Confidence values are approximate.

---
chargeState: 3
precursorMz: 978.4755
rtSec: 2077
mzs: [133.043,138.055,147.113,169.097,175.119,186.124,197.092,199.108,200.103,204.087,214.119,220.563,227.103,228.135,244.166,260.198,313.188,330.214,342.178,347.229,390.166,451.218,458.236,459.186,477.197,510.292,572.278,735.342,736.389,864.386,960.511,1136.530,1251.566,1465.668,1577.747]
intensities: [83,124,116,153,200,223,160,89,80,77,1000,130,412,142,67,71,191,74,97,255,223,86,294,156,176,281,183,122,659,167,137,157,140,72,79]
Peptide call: VNVQAGAC[Carbamidomethyl]EGKLELNVDSGKEYNPGER
P(correct): 0.90
Chemical formula: C122H197N37O45S
Calculated mass: 2932.3985 Da
Intensity explained: 50%
Cleavages seen: 10 of 26
Source protein: C4a anaphylatoxin (LOC100059239, A0A9L0R7H5)
Species: Equus caballus
Observed mass: 2932.405 Da
Interpreted peaks: {"imm(C(cam))": 133.043, "y1": 175.119, "a2": 186.124, "b2-NH3": 197.092, "internal-QA": 200.103, "b2": 214.119, "internal-VQ": 228.135, "b3": 313.188, "internal-NVQ": 342.178, "y4": 458.236, "y5": 572.278, "y6": 735.342, "y7": 864.386, "y10": 1136.530, "y11": 1251.566, "y14": 1577.747}

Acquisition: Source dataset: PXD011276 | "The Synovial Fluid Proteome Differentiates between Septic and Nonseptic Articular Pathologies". Biological source: Equus caballus. Sample details: material: synovial fluid; health: osteoarthritis; extract: ProteoMiner low-abundance protein enrichment, on-bead tryptic digest. Digestion of the proteins employed trypsin. Instrument = Q Exactive.